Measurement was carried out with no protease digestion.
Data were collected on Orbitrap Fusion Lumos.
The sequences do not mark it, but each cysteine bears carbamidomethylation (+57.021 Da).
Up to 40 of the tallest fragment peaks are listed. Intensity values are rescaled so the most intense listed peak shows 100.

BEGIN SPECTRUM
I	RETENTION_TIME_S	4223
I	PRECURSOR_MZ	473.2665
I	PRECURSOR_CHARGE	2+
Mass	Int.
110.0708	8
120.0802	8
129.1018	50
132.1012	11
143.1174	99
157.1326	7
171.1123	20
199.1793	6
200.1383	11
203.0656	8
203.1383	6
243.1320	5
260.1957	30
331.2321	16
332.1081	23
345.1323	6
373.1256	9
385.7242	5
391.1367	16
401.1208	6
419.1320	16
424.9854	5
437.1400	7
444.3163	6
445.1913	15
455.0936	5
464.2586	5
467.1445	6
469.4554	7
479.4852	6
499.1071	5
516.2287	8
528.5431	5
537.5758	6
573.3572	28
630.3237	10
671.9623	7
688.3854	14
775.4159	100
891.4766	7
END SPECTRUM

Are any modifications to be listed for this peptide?
No, nothing to report.

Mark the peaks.
mz,ion
132.1012,y1 +L
260.1957,y2 +K
331.2321,y3 +A
444.3163,y4 +L
573.3572,y5 +E
688.3854,y6 +D
775.4159,y7 +S
171.1123,b2 +GL
143.1174,a2
464.2586,precursor-H2O++
200.1383,int AK
203.0656,int SD
243.1320,int EL
332.1081,int SDE
445.1913,int LSDE

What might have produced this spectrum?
{"GLSDELAKL": "99%"}

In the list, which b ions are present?
b2.

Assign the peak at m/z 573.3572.
The peak at m/z 573.3572 is the ion y5, which here means the last 5 residues (ELAKL), charge 1+.

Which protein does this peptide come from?
V-type proton ATPase subunit C 1 (ATP6V1C1, P21283, Homo sapiens), residues 53 to 61.

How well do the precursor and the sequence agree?
The mass error is +0.6 ppm, as the calculated m/z is 473.2662.